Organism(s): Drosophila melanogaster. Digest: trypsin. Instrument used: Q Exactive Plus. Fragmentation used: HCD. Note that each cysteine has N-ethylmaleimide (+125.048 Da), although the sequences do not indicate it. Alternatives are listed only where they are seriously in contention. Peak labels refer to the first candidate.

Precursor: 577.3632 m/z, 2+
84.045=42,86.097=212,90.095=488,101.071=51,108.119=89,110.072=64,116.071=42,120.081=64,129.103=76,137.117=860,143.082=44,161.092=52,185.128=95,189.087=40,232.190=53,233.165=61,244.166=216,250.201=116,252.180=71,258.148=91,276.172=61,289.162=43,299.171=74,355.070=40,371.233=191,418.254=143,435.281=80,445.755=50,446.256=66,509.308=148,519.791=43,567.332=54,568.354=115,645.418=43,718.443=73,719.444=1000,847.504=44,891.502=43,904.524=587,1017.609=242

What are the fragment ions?
719.44 = y6, 904.52 = y8, 1017.61 = y9, 86.10 = Imm-L/I, 509.31 = y4, 418.25 = b4-NH3, 250.20 = b2, 568.35 = prec-H2O++, 185.13 = y1, 435.28 = b4, 299.17 = int. LGQ, 232.19 = b2-H2O, 101.07 = Imm-Q, 847.50 = y7, 645.42 = b6, 84.05 = Imm-Q-NH3

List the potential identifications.
K[Label:13C(6)15N(2)]LGQPLPQVR[Label:13C(6)15N(4)] (confidence 99%)